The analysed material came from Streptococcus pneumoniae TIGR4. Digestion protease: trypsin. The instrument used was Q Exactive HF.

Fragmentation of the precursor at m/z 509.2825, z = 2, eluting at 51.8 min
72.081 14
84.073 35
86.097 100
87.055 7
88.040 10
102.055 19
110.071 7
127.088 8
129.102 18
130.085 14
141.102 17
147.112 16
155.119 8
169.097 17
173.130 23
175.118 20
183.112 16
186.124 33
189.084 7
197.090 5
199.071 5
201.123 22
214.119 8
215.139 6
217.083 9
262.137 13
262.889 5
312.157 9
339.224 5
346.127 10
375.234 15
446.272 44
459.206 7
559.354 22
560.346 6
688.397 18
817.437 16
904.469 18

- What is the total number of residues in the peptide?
  Length: 9 residues.

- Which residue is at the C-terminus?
  Arginine, symbol R.

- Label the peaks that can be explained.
  175.12 y1; 375.23 y3; 446.27 y4; 559.35 y5; 688.40 y6; 817.44 y7; 904.47 y8; 201.12 b2; 459.21 b4; 183.11 b2-H2O; 312.16 b3-H2O; 173.13 a2; 189.08 internal SE-CO; 199.07 internal SE-H2O; 217.08 internal SE; 86.10 imm(L/I); 102.06 imm(E)

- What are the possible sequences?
  1. LSEEIASLR 0.99

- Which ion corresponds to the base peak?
  What appears at m/z 86.097 is imm(L/I), namely the immonium ion of leucine or isoleucine.

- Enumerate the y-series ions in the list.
  y1, y3, y4, y5, y6, y7 and y8.

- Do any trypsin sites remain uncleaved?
  Zero missed sites.